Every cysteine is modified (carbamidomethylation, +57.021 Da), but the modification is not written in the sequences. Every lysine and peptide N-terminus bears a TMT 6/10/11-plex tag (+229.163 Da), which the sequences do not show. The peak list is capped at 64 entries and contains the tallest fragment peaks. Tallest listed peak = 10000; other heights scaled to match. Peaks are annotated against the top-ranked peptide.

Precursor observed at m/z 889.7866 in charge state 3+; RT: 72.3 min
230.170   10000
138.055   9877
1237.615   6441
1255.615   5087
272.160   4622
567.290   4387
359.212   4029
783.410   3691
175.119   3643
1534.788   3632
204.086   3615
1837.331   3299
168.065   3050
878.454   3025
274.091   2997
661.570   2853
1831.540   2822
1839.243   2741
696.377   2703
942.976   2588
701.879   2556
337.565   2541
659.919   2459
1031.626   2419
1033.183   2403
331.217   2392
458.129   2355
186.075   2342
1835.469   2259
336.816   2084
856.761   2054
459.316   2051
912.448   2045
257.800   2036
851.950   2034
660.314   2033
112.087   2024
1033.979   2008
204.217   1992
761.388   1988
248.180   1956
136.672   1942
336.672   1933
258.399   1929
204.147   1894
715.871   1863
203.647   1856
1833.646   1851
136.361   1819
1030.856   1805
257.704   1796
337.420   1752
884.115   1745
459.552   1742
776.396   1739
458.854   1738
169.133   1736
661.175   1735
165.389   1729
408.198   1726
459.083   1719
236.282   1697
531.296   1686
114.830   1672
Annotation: y3 at 272.160; y7 at 696.377; y8 at 783.410; y9 at 912.448; y12 at 1237.615; y15 at 1534.788; b1 at 359.212; b3 at 531.296; b6 at 776.396; b9^2+ at 567.290; b12^2+ at 715.871; b15^2+ at 878.454; b16^2+ at 942.976; a1 at 331.217; p-NH3^3+ at 884.115; immonium R-NH3 at 112.087; whole tag at 230.170
Proposed peptides:
* ETAGSTNSRPSIPVEESPGRNPGV (confidence 90%)
Chemical formula: C108[13C]4H184N33[15N]O41
Monoisotopic mass: 2666.3463 Da
Mass error: -3.1 ppm
Share of listed intensity explained: 34%
Bonds covered: 9 of 23
Protein: Metal transporter CNNM3 (Cnnm3, Q32NY4)
Order not fixed by the main ion series: T2-A3, G4-T6, N7-R9, P10-I12, P13-E15, P18-N21, P22-V24

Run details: Source organism: Mus musculus. Sample details: material: primary lung fibroblasts; tmt channels: control, hypoosmotic, hyperosmotic, low temperature, high temperature (duplicates) mixed in one run. Enzyme used for proteolysis: trypsin. The instrument in this experiment was Q Exactive; ions were fragmented by HCD.